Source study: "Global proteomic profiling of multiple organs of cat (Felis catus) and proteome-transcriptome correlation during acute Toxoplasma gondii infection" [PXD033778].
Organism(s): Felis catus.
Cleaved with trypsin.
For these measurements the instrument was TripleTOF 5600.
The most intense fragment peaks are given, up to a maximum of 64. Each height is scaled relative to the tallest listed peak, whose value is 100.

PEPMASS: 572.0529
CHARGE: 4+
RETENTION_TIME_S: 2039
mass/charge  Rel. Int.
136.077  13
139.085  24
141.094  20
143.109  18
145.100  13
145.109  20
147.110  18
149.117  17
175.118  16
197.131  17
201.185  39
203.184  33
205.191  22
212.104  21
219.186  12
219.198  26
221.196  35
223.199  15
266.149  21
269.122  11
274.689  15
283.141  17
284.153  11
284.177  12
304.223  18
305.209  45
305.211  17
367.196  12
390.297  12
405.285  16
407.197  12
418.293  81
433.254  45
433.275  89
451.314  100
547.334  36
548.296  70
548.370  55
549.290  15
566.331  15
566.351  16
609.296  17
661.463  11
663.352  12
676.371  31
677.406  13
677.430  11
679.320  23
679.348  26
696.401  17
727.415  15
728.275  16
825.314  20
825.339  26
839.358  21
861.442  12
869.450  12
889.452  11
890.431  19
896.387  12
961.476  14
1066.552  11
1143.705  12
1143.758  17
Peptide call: (+304.21)-LEEAGGATSVQIEMNK(+304.21), 90%
Modified residues: an iTRAQ 8-plex tag on the N-terminus and an iTRAQ 8-plex tag on K16; Chemical formula: C83[13C]14H165N25[15N]2O33S; Calculated monoisotopic mass: 2284.2194 Da; Cleavages seen: 5 of 15; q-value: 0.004; Organism: Felis catus; Measured neutral mass: 2284.182 Da
What each peak is: 305.209 [tag ion]; 390.297 [a1]; 418.293 [b1]; 451.314 [y1]; 547.334 [b2]; 676.371 [b3]; 696.401 [y3]